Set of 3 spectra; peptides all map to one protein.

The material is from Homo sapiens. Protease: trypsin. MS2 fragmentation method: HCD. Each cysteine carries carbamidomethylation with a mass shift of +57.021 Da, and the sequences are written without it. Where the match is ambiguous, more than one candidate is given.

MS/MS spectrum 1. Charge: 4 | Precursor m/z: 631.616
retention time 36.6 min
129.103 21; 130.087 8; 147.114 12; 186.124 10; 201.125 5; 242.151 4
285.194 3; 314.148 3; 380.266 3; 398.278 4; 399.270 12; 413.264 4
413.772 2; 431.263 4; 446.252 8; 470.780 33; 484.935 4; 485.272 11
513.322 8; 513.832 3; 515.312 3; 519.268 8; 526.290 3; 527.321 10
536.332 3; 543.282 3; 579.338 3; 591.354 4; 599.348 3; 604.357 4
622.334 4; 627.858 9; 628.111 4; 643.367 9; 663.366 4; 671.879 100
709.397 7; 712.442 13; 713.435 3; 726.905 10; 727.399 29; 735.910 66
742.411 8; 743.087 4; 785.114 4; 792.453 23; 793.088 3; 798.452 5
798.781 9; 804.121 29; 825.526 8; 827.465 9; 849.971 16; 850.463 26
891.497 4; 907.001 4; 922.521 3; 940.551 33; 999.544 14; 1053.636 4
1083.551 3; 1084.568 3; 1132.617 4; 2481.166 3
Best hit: IGKVKGEIDIQGQQSLRLENGIK
How sure: 99%
Ions assigned:
129.103 21 "y_1-H2O"; 130.087 8 "y_1-NH3"; 147.114 12 "y_1"; 186.124 10 "GK internal"; 201.125 5 "SL internal"; 242.151 4 "IQ internal"
285.194 3 "GKV internal"; 314.148 3 "QGQ internal"; 380.266 3 "b_4-H2O"; 398.278 4 "b_4"; 399.270 12 "unknown"; 413.264 4 "b_8 2+"
413.772 2 "unknown"; 431.263 4 "y_4"; 446.252 8 "unknown"; 470.780 33 "b_9 2+"; 484.935 4 "unknown"; 485.272 11 "unknown"
513.322 8 "unknown"; 513.832 3 "unknown"; 515.312 3 "y_9 2+"; 519.268 8 "unknown"; 526.290 3 "unknown"; 527.321 10 "b_10 2+"
536.332 3 "unknown"; 543.282 3 "y_5-NH3"; 579.338 3 "y_10 2+"; 591.354 4 "b_11 2+"; 599.348 3 "unknown"; 604.357 4 "unknown"
622.334 4 "unknown"; 627.858 9 "unknown"; 628.111 4 "unknown"; 643.367 9 "y_11 2+"; 663.366 4 "y_12-NH3 2+"; 671.879 100 "y_12 2+"
709.397 7 "y_19 3+"; 712.442 13 "b_7"; 713.435 3 "unknown"; 726.905 10 "y_13-H2O 2+"; 727.399 29 "y_13-NH3 2+"; 735.910 66 "y_13 2+"
742.411 8 "y_20 3+"; 743.087 4 "unknown"; 785.114 4 "y_21 3+"; 792.453 23 "y_14 2+"; 793.088 3 "unknown"; 798.452 5 "unknown"
798.781 9 "unknown"; 804.121 29 "y_22 3+"; 825.526 8 "b_8"; 827.465 9 "unknown"; 849.971 16 "y_15 2+"; 850.463 26 "unknown"
891.497 4 "unknown"; 907.001 4 "unknown"; 922.521 3 "unknown"; 940.551 33 "b_9"; 999.544 14 "y_18 2+"; 1053.636 4 "b_10"
1083.551 3 "unknown"; 1084.568 3 "unknown"; 1132.617 4 "b_21 2+"; 2481.166 3 "unknown"

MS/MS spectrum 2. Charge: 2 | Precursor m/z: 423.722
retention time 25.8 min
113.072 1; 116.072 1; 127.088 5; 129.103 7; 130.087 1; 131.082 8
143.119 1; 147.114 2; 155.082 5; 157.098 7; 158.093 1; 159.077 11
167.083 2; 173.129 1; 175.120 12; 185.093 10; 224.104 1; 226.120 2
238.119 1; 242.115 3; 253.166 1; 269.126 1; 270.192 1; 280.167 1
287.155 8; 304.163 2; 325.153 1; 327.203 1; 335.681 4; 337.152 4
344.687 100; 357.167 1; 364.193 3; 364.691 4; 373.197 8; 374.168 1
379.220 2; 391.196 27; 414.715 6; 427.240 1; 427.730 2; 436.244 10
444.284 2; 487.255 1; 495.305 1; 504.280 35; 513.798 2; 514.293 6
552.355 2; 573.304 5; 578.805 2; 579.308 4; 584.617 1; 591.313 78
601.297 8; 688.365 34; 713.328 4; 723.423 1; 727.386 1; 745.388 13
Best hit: TGPSLSER
How sure: 99%
Ions assigned:
113.072 1 "unknown"; 116.072 1 "unknown"; 127.088 5 "GP-CO internal"; 129.103 7 "unknown"; 130.087 1 "unknown"; 131.082 8 "a_2"
143.119 1 "unknown"; 147.114 2 "unknown"; 155.082 5 "GP internal"; 157.098 7 "PS-CO internal"; 158.093 1 "y_1-NH3"; 159.077 11 "b_2"
167.083 2 "PS-H2O internal"; 173.129 1 "unknown"; 175.120 12 "y_1"; 185.093 10 "PS internal"; 224.104 1 "GPS-H2O internal"; 226.120 2 "unknown"
238.119 1 "b_3-H2O"; 242.115 3 "GPS internal"; 253.166 1 "unknown"; 269.126 1 "unknown"; 270.192 1 "unknown"; 280.167 1 "unknown"
287.155 8 "y_5-H2O 2+"; 304.163 2 "y_2"; 325.153 1 "b_4-H2O"; 327.203 1 "unknown"; 335.681 4 "y_6-H2O 2+"; 337.152 4 "unknown"
344.687 100 "y_6 2+"; 357.167 1 "unknown"; 364.193 3 "y_7-H2O 2+"; 364.691 4 "unknown"; 373.197 8 "y_7 2+"; 374.168 1 "y_3-NH3"
379.220 2 "unknown"; 391.196 27 "y_3"; 414.715 6 "precursor-H2O 2+"; 427.240 1 "unknown"; 427.730 2 "unknown"; 436.244 10 "unknown"
444.284 2 "unknown"; 487.255 1 "y_4-NH3"; 495.305 1 "unknown"; 504.280 35 "y_4"; 513.798 2 "unknown"; 514.293 6 "unknown"
552.355 2 "unknown"; 573.304 5 "y_5-H2O"; 578.805 2 "unknown"; 579.308 4 "unknown"; 584.617 1 "unknown"; 591.313 78 "y_5"
601.297 8 "unknown"; 688.365 34 "y_6"; 713.328 4 "unknown"; 723.423 1 "unknown"; 727.386 1 "unknown"; 745.388 13 "y_7"

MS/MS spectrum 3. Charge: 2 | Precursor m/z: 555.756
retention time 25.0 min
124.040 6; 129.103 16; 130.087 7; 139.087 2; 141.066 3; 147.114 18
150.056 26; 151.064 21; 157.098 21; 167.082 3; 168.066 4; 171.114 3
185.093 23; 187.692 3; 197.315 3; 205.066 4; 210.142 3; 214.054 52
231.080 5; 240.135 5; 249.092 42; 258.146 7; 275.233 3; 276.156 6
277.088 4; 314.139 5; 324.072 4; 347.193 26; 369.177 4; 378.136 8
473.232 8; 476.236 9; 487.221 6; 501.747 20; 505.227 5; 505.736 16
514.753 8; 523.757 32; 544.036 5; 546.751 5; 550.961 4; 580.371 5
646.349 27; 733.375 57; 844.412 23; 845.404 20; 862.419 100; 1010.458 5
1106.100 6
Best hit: TM[+15.9949]ESGLEAEK
How sure: 99%
Ions assigned:
124.040 6 "unknown"; 129.103 16 "y_1-H2O"; 130.087 7 "y_1-NH3"; 139.087 2 "unknown"; 141.066 3 "unknown"; 147.114 18 "y_1"
150.056 26 "unknown"; 151.064 21 "unknown"; 157.098 21 "unknown"; 167.082 3 "unknown"; 168.066 4 "unknown"; 171.114 3 "GL internal"
185.093 23 "b_2-CH4SO"; 187.692 3 "unknown"; 197.315 3 "unknown"; 205.066 4 "unknown"; 210.142 3 "unknown"; 214.054 52 "unknown"
231.080 5 "b_2-H2O"; 240.135 5 "unknown"; 249.092 42 "b_2"; 258.146 7 "y_2-H2O"; 275.233 3 "unknown"; 276.156 6 "y_2"
277.088 4 "M[+15.9949]E internal"; 314.139 5 "b_3-CH4SO"; 324.072 4 "unknown"; 347.193 26 "y_3"; 369.177 4 "unknown"; 378.136 8 "b_3"
473.232 8 "y_9-CH4SO 2+"; 476.236 9 "y_4"; 487.221 6 "unknown"; 501.747 20 "unknown"; 505.227 5 "y_9 2+"; 505.736 16 "unknown"
514.753 8 "unknown"; 523.757 32 "precursor-CH4SO 2+"; 544.036 5 "unknown"; 546.751 5 "precursor-H2O 2+"; 550.961 4 "unknown"; 580.371 5 "unknown"
646.349 27 "y_6"; 733.375 57 "y_7"; 844.412 23 "y_8-H2O"; 845.404 20 "unknown"; 862.419 100 "y_8"; 1010.458 5 "unknown"
1106.100 6 "unknown"

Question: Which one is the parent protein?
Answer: Ras association domain-containing protein 8 (RASSF8, Q8NHQ8).

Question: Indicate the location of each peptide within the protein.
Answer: TGPSLSER (80-87), TMESGLEAEK (267-276), IGKVKGEIDIQGQQSLRLENGIK (295-317).

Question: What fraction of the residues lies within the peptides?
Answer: A total of 41 of 419 residues (10%).